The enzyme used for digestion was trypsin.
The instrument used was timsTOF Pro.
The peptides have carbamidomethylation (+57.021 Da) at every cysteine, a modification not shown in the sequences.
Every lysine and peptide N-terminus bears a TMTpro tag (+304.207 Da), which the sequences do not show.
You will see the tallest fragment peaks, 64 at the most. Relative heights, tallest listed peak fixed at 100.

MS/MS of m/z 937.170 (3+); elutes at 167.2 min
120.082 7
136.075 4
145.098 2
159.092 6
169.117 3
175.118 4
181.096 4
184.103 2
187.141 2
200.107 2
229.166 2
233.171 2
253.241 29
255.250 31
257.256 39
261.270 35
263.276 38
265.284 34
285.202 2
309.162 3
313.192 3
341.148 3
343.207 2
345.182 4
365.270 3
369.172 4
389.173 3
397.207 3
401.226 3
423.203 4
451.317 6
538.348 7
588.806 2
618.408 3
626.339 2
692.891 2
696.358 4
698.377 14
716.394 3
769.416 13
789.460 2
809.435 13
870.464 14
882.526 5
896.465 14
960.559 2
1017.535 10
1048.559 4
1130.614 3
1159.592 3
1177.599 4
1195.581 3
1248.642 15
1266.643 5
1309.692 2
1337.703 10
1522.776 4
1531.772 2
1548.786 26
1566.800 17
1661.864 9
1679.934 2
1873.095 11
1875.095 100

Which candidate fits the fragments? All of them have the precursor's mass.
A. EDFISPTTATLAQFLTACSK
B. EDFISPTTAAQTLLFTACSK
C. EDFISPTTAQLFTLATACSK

Pick B, EDFISPTTAAQTLLFTACSK.

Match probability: 99%
Peaks accounted for:
mz,ion
451.317,y1
538.348,y2
698.377,y3
769.416,y4
870.464,y5
1017.535,y6
1130.614,y7
696.358,b3
809.435,b4
896.465,b5
1266.643,b9
1337.703,b10
1566.800,b12
1048.559,y17-H2O²⁺
1177.599,b8-H2O
1248.642,b9-H2O
1548.786,b12-H2O
1661.864,b13-H2O
1309.692,a10
120.082,immonium F